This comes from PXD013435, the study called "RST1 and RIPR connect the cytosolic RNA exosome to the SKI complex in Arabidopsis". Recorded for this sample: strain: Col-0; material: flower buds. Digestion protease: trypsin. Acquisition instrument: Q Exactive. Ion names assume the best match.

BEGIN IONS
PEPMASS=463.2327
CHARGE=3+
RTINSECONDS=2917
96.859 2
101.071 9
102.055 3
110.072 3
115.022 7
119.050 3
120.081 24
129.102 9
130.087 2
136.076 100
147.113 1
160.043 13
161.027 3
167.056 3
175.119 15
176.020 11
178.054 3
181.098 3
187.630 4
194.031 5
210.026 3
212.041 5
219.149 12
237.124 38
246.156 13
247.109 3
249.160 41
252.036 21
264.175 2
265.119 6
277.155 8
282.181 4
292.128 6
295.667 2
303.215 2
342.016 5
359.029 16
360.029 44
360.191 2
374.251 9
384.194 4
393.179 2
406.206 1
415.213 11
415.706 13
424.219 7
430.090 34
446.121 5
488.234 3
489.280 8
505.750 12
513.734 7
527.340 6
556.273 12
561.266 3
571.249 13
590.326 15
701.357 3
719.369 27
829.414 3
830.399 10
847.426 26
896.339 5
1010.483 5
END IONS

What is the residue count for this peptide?
A total of 11 residues.

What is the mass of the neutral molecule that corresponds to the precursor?
Evaluating 3 × (m/z − 1.00728) gives 1386.676 Da.

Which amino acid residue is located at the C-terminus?
Arginine (R).

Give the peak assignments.
175.12 y1 | 303.22 y2 | 374.25 y3 | 187.63 y3^2+ | 489.28 y4 | 590.33 y5 | 295.67 y5^2+ | 719.37 y6 | 360.19 y6^2+ | 847.43 y7 | 424.22 y7^2+ | 1010.48 y8 | 505.75 y8^2+ | 556.27 y9^2+ | 277.16 b2 | 701.36 y6-18 | 829.41 y7-18 | 830.40 y7-17 | 415.21 y7-18^2+ | 415.71 y7-17^2+ | 249.16 a2 | 237.12 internal-TY-28 | 247.11 internal-TY-18 | 265.12 internal-TY | 292.13 internal-YQ | 393.18 internal-TYQ | 101.07 immonium Q | 102.06 immonium E | 136.08 immonium Y

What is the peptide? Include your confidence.
YLTYQETDAKR [confident]

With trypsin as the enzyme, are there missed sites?
1, after K10.